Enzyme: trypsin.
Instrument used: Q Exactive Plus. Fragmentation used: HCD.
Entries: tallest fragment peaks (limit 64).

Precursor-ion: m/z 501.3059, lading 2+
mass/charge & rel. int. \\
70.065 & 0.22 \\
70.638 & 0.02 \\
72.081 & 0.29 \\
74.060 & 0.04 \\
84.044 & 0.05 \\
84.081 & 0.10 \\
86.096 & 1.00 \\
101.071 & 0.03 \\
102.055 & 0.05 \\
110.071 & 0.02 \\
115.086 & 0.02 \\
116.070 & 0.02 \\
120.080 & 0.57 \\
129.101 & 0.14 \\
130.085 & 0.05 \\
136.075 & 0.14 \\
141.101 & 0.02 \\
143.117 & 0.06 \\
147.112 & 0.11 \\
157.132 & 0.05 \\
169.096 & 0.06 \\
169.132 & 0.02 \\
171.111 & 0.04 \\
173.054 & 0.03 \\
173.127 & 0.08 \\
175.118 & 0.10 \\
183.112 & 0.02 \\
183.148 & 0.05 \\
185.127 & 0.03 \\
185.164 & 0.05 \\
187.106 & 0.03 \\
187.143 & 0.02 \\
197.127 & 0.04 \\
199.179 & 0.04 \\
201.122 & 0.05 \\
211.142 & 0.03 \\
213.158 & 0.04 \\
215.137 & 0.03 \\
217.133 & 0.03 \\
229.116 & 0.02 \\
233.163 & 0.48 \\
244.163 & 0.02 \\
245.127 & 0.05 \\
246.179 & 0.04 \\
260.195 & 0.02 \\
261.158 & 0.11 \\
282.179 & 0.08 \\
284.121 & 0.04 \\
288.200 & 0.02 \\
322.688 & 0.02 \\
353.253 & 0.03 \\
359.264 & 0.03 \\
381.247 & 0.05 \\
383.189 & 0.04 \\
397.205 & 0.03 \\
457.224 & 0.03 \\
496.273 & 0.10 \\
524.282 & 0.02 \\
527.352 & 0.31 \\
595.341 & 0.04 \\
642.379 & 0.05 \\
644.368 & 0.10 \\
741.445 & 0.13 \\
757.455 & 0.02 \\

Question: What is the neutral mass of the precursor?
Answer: The value is 1000.597 Da, the product of (m/z − 1.00728) and 2.

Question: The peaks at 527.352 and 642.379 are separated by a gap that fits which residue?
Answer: The gap is 115.027, which matches aspartate (D), residue mass 115.027.

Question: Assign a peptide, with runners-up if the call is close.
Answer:
1. FIVDPALVK (prob. 98%)

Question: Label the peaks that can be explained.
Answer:
147.112 → y1+
246.179 → y2+
359.264 → y3+
527.352 → y5+
642.379 → y6+
741.445 → y7+
261.158 → b2+
129.101 → y1-H2O+
130.085 → y1-NH3+
233.163 → a2+
141.101 → internal PA-CO
157.132 → internal AL-CO
169.096 → internal PA
185.127 → internal AL
185.164 → internal IV-CO
213.158 → internal IV
282.179 → internal PAL
284.121 → internal DPA
381.247 → internal PALV
383.189 → internal VDPA
397.205 → internal DPAL
70.065 → P immonium
72.081 → V immonium
84.081 → K-NH3 immonium
86.096 → L/I immonium
120.080 → F immonium

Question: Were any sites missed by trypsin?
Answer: Missed sites: 0.

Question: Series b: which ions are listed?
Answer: b2.